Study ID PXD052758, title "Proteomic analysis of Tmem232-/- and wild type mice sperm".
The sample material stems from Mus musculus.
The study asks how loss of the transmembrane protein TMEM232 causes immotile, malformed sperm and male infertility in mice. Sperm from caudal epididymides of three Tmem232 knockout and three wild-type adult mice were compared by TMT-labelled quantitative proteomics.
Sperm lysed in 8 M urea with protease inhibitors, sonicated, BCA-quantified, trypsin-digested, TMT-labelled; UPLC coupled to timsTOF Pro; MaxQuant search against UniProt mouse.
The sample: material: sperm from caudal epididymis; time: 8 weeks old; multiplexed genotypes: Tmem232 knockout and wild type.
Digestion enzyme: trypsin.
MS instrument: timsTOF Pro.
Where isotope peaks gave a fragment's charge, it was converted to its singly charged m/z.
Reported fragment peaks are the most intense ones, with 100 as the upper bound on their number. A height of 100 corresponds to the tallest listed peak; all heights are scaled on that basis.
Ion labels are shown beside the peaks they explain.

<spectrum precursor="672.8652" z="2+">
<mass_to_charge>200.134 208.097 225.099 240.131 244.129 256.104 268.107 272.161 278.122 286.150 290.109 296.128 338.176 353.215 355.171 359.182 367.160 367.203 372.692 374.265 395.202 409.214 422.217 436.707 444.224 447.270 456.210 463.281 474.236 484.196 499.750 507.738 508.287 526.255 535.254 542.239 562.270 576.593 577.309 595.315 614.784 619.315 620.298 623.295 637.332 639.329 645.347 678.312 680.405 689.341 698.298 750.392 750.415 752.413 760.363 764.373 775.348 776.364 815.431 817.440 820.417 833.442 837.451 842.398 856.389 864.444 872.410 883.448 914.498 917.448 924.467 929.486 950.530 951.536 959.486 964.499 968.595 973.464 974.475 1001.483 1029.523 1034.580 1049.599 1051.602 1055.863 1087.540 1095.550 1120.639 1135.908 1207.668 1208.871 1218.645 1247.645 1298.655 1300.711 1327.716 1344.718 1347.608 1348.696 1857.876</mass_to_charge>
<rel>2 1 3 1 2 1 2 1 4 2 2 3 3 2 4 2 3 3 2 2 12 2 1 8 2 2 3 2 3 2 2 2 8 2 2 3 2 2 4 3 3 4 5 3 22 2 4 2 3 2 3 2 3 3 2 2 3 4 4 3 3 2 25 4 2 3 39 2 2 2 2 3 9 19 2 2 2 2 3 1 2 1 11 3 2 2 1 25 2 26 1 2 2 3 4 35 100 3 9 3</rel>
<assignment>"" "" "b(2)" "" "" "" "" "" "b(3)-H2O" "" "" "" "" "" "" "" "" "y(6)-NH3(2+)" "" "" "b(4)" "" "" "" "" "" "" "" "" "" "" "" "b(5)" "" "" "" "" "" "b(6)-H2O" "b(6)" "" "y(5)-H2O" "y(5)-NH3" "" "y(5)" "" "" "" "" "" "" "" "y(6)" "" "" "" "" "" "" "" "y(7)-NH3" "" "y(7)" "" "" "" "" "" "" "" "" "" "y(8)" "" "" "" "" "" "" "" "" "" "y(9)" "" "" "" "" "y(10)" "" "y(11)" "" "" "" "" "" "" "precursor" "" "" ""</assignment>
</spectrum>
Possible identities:
- HSAVISLPTTYR 0.99
Mods: none | Elemental formula: C60H97N17O18 | Precursor mass error: -2.9 ppm | Cleavages seen: 7 of 11 | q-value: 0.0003 | Precursor neutral mass: 1343.716 Da | Residues whose order the peaks leave open: P8-R12